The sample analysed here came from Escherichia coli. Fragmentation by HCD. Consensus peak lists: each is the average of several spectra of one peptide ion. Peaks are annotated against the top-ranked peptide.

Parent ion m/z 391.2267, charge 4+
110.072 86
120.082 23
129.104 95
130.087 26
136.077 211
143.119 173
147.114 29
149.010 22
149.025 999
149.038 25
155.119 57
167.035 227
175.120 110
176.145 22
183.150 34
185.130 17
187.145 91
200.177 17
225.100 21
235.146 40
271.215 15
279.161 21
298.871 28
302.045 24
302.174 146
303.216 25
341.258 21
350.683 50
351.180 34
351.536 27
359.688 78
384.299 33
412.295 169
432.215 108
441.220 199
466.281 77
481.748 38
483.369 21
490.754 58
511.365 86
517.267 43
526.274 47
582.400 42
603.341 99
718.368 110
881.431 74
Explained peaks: {"175.120": "y(1) +R", "303.216": "y(2) +K", "466.281": "y(3) +Y", "603.341": "y(4) +H", "302.174": "y(4)^2", "718.368": "y(5) +N[+0.9840]", "359.688": "y(5)^2", "881.431": "y(6) +Y", "441.220": "y(6)^2", "490.754": "y(7)^2 +V", "526.274": "y(8)^2 +A", "341.258": "b(3) +KVL", "412.295": "b(4) +A", "511.365": "b(5) +V", "582.400": "b(6) +A", "200.177": "a(2)", "384.299": "a(4)", "483.369": "a(5)", "185.130": "int(LA)", "110.072": "immonium H", "136.077": "immonium Y"}
First choice: KVLAVAVYN[+0.9840]HYKR
Confidence: 0.99
Bond coverage: 10 of 12; Species: Escherichia coli; Residues whose order the peaks leave open: K1-L3